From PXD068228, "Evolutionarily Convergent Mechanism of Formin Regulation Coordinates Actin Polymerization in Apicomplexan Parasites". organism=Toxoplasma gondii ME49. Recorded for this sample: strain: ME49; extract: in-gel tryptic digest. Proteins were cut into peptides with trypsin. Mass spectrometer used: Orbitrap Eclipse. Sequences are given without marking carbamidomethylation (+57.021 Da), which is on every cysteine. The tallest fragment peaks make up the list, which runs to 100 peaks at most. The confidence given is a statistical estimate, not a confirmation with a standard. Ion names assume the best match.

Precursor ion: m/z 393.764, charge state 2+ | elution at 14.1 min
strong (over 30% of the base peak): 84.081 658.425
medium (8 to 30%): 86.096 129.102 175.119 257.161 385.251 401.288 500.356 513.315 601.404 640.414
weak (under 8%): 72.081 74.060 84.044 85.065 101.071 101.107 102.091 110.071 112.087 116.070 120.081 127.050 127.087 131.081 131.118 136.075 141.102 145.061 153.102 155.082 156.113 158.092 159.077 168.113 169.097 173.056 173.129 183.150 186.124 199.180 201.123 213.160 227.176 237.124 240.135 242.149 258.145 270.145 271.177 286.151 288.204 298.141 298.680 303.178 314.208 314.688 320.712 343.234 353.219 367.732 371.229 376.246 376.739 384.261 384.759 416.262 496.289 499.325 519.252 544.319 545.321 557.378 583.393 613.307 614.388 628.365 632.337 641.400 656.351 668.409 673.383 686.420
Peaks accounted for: 72.081 immonium V, 74.060 immonium T, 84.081 immonium K-NH3, 86.096 immonium L/I, 101.107 a1, 112.087 immonium R-NH3, 131.081 GT-CO internal, 158.092 y1-NH3, 159.077 GT internal, 168.113 b2-H2O, 169.097 b2-NH3, 173.129 TV-CO internal, 175.119 y1, 186.124 b2, 199.180 II-CO internal, 201.123 TV internal, 213.160 VI internal, 227.176 II internal, 240.135 GTV-H2O internal, 258.145 GTV internal, 270.145 b3-NH3, 271.177 y2-NH3, 288.204 y2, 314.208 TVI internal, 320.712 y6-H2O++, 371.229 GTVI internal, 384.261 y3-NH3, 384.759 precursor-H2O++, 385.251 precursor-NH3++, 401.288 y3, 499.325 b5, 500.356 y4, 583.393 y5-H2O, 601.404 y5, 640.414 y6-H2O, 641.400 y6-NH3, 658.425 y6
Assignment: KGTVIIR 0.99
PTMs: none
Molecular formula: C35H67N11O9
Calculated monoisotopic mass: 785.5123 Da
Backbone bonds with an ion: 6 of 6
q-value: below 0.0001
Protein: cAMP-dependent protein kinase regulatory subunit (TGME49_242070, A0A125YLM6)
Taxon: Toxoplasma gondii
Observed mass: 785.513 Da